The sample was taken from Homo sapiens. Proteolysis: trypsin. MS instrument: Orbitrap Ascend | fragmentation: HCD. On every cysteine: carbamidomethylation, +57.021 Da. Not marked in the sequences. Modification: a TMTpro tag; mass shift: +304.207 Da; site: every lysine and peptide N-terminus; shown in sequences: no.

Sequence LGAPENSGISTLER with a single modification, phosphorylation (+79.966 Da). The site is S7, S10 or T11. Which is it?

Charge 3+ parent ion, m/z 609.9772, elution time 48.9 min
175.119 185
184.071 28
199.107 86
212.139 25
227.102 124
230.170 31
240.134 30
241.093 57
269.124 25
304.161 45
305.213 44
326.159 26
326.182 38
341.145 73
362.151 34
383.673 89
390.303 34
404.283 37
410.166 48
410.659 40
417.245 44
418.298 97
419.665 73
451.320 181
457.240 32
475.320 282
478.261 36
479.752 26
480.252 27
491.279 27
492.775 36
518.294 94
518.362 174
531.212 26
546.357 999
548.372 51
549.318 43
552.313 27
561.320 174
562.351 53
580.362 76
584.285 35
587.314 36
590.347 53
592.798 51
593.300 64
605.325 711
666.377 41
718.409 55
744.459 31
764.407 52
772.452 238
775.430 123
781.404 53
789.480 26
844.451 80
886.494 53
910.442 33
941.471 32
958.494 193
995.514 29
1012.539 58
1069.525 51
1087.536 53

y5 at 605.325, y6 at 718.409 and y7 at 775.430 can be explained by S7 but not by S10. Looking at y4 at 518.294, y5 at 605.325 and y7 at 775.430, the match is with S7, not with T11. Assigned site S7: LGAPENS(ph)GISTLER.

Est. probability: 0.99
Peak identities:
| m/z | ion |
|---|---|
| 175.119 | y1 |
| 304.161 | y2 |
| 417.245 | y3 |
| 518.294 | y4 |
| 605.325 | y5 |
| 718.409 | y6 |
| 775.430 | y7 |
| 418.298 | b1 |
| 475.320 | b2 |
| 546.357 | b3 |
| 772.452 | b5 |
| 886.494 | b6 |
| 587.314 | y5-H2O |
| 844.451 | y8-H3PO4 |
| 958.494 | y9-H3PO4 |
| 479.752 | y9-H3PO4++ |
| 1087.536 | y10-H3PO4 |
| 592.798 | y11-H3PO4++ |
| 1012.539 | b8-H3PO4 |
| 390.303 | a1 |
| 518.362 | a3 |
| 744.459 | a5 |
| 199.107 | PE-CO internal |
| 227.102 | PE internal |
| 341.145 | PEN internal |
| 305.213 | tag ion |
| 480.252 | y9-H3PO4++ 13C |
| 593.300 | y11-H3PO4++ 13C |